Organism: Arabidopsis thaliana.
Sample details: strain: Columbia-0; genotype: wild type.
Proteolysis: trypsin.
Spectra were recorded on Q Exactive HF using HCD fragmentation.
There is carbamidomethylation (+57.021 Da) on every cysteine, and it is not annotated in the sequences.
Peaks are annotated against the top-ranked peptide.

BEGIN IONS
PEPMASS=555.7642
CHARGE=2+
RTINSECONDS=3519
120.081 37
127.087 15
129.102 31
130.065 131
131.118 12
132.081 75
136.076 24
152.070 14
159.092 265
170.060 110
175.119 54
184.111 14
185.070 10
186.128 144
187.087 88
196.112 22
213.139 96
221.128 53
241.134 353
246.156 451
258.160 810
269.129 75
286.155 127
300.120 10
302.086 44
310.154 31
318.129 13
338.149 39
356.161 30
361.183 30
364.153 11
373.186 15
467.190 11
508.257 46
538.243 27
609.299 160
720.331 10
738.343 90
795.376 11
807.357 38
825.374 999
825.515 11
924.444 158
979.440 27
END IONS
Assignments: y1 = 175.119; y2 = 246.156; y3 = 361.183; y4 = 508.257; y5 = 609.299; y6 = 738.343; y7 = 825.374; y8 = 924.444; b2 = 286.155; b3 = 373.186; y6-H2O = 720.331; y7-H2O = 807.357; a2 = 258.160; int. SET-H2O = 300.120; int. SET = 318.129; int. TFD = 364.153; immonium F = 120.081; immonium W = 159.092
Sequence: WVSETFDAR (0.99)
Mods: none
Elemental formula: C50H71N13O16
Calculated mass: 1109.5142 Da
Share of listed intensity explained: 69%
Bond coverage: 8 of 8
Measured neutral mass: 1109.514 Da
Order not shown by the fragments: none